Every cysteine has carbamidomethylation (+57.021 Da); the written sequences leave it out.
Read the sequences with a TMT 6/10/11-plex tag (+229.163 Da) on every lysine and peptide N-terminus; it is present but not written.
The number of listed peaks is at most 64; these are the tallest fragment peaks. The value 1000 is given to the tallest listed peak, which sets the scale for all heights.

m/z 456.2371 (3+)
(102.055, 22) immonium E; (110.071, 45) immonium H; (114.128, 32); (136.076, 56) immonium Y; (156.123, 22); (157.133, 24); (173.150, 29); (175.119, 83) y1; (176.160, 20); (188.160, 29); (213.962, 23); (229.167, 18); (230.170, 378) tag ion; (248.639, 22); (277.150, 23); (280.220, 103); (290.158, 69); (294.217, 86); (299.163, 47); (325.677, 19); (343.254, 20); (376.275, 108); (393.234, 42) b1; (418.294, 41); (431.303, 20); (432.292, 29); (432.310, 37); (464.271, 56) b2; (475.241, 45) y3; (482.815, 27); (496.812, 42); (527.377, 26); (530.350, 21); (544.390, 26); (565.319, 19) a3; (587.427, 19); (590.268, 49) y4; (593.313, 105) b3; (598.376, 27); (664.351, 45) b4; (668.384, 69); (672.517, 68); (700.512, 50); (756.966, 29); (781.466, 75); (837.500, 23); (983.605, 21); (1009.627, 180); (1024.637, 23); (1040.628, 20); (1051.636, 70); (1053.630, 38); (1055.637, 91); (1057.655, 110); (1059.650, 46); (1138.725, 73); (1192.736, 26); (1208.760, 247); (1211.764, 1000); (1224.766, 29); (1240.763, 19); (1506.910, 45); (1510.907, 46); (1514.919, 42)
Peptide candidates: {"YAEALDYHR": "90%"}
Elemental formula: C59[13C]4H92N15[15N]O18; Precursor error: +1.1 ppm; Bond coverage: 7 of 8; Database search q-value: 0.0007; Species: Homo sapiens; Observed mass: 1365.689 Da; Residues the ladder does not order: Y7-H8

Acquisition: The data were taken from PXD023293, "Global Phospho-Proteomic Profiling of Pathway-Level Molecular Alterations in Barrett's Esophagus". This sample is of Homo sapiens origin. The sample: material: esophageal biopsy; multiplexed: Barrett's esophagus, paired adjacent normal and non-Barrett's control biopsies. The sample was digested using trypsin. Acquisition was done on Q Exactive HF-X. Fragment m/z values are singly charged equivalents where a charge could be assigned, and as recorded otherwise.